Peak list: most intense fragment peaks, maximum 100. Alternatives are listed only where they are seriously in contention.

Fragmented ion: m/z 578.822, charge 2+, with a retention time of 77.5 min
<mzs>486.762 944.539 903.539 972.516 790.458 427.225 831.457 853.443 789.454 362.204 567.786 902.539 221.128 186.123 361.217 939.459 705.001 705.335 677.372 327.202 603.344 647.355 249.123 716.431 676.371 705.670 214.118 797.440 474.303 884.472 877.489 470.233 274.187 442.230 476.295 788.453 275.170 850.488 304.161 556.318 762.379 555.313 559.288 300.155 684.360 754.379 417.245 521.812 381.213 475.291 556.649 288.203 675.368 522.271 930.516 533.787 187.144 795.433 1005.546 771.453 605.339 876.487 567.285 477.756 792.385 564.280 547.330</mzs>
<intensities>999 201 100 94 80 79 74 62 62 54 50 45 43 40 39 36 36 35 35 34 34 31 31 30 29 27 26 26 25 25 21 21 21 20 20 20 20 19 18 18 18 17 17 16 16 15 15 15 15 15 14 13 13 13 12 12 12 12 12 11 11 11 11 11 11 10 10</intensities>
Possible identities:
#1 IAPIDMVLQ(deam)R (99%)
Modified residues: deamidation on Q9
Calculated monoisotopic mass: 1155.6322 Da
Explained intensity: 39%
Measured neutral mass: 1155.629 Da
Identified fragments: 304.161: y2; 417.245: y3; 647.355: y5; 762.379: y6; 972.516: y8; 486.762: y8^2; 477.756: y8-H2O^2

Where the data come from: The peptides come from proteins digested with trypsin. Precursors were fragmented using CID; instrument: LTQ Orbitrap Velos.